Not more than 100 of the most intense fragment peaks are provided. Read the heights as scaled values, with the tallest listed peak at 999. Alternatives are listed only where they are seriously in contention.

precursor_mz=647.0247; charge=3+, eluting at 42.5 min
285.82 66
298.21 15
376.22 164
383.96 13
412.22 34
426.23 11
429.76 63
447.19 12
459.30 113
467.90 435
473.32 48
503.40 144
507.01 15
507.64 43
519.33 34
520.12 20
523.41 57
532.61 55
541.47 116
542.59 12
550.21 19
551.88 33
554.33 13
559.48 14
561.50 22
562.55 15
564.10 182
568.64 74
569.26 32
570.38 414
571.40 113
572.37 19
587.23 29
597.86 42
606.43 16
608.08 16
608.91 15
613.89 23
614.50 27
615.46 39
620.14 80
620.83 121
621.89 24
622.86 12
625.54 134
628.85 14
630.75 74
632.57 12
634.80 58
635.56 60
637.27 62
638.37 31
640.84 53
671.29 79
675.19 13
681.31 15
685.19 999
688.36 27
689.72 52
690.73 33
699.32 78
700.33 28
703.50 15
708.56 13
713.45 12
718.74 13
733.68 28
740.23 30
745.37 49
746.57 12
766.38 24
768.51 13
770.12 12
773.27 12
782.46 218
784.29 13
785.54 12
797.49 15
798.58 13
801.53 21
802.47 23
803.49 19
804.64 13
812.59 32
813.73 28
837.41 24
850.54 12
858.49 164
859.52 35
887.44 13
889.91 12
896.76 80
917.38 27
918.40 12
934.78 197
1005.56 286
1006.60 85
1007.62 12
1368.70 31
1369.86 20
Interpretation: [TMT6plex]-SADLEIFPAENFK[TMT6plex], 99%
PTMs: a TMT 6/10/11-plex tag on the N-terminus and a TMT 6/10/11-plex tag on K13 | Molecular formula: C84[13C]8H141N17[15N]2O26 | Calculated monoisotopic mass: 1938.0504 Da | Precursor error: +1.0 ppm | Cleavages seen: 8 of 12 | Protein: AP-4 complex subunit epsilon-1 (AP4E1, Q9UPM8) | Location: 956-968 | Taxon: Homo sapiens | Precursor neutral mass: 1938.052 Da | Residues whose order the peaks leave open: S1-E5
Matched peaks: 376.22 -> y1 +K[TMT6plex], 523.41 -> y2 +F, 637.27 -> y3 +N, 766.38 -> y4 +E, 837.41 -> y5 +A, 934.78 -> y6 +P, 467.90 -> y6++, 541.47 -> y7++ +F, 597.86 -> y8++ +I, 745.37 -> b5, 858.49 -> b6 +I, 429.76 -> b6++, 1005.56 -> b7 +F, 551.88 -> b8++ +P, 782.46 -> b12++, 503.40 -> b7++ or b3, 638.37 -> y3 isotope, 746.57 -> b5 isotope, 859.52 -> b6 isotope, 1006.60 -> b7 isotope

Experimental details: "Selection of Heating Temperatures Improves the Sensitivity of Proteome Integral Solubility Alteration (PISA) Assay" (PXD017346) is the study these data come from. Sample organism: Homo sapiens. Sample details: material: cell line lysate. Enzymatic digestion was performed using trypsin. Run on Orbitrap Fusion, fragmented with CID. Fragment m/z values are accurate only to about 0.5.